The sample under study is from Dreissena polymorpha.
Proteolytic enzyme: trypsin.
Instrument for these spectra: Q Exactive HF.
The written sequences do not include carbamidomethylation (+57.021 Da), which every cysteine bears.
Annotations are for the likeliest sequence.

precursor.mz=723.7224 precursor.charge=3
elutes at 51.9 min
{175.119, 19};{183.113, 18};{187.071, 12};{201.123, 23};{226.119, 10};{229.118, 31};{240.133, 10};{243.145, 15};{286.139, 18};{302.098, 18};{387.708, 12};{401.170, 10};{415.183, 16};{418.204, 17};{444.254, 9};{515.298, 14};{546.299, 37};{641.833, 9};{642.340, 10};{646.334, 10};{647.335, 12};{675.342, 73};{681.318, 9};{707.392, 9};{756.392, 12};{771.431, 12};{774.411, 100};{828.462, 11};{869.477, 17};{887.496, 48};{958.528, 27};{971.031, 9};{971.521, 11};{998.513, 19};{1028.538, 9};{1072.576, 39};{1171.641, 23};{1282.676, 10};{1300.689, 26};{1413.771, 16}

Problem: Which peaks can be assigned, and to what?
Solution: {"y1 +R": 175.119, "y3 +NE": 418.204, "y4 +K": 546.299, "y5 +E": 675.342, "y6 +V": 774.411, "y6(2+)": 387.708, "y7 +L": 887.496, "y7(2+)": 444.254, "y8 +A": 958.528, "y9 +N": 1072.576, "y10 +V": 1171.641, "y11 +E": 1300.689, "y12 +L": 1413.771, "y12(2+)": 707.392, "y13(2+) +K": 771.431, "y14(2+) +N": 828.462, "y17(2+) +GEV": 971.031, "y18(2+) +D": 1028.538, "b2 +LD": 229.118, "b3 +G": 286.139, "b4 +E": 415.183, "b7 +VNK": 756.392, "b8 +L": 869.477, "b9 +E": 998.513, "b12 +VNA": 1282.676, "b12(2+)": 641.833, "y11-17(2+)": 642.340, "a2": 201.123, "int(GE)": 187.071, "int(NK)": 243.145, "int(DGE)": 302.098, "int(DGEV)": 401.170}

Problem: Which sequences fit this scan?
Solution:
1. LDGEVNKLEVNALVEKNER [99%]

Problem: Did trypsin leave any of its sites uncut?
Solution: Uncut after K7 and K16; total 2.